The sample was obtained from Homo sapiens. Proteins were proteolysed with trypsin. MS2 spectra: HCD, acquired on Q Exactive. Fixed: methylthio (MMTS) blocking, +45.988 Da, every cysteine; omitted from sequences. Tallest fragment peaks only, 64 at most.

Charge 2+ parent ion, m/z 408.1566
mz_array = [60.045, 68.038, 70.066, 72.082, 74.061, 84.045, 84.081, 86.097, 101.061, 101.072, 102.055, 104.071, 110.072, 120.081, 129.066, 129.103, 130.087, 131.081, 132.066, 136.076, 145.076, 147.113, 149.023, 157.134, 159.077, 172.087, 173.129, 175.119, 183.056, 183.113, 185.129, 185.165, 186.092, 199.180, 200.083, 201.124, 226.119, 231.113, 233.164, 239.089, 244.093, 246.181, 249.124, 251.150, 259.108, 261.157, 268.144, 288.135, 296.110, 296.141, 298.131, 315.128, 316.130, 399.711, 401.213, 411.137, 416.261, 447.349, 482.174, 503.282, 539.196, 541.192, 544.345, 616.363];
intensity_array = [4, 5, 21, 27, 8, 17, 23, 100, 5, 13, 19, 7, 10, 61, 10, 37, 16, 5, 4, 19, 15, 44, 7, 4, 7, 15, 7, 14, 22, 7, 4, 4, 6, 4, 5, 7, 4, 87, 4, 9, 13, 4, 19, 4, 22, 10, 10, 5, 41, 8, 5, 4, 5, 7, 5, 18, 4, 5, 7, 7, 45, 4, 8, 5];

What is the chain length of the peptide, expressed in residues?
7 amino acid residues.

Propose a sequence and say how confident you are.
EFGADCK [high]

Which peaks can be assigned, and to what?
84.045: E-H2O immonium | 84.081: K-NH3 immonium | 102.055: a1 | 120.081: F immonium | 129.103: y1-H2O | 130.087: y1-NH3 | 147.113: y1 | 244.093: int GAD | 249.124: a2 | 259.108: b2-H2O | 296.110: y2 | 316.130: b3-H2O | 411.137: y3 | 482.174: y4 | 539.196: y5

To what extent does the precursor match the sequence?
Calc. m/z 408.1568, error -0.4 ppm.

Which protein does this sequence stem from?
Midkine (MDK, P21741), residues 79 to 85.

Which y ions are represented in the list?
y1, y2, y3, y4 and y5.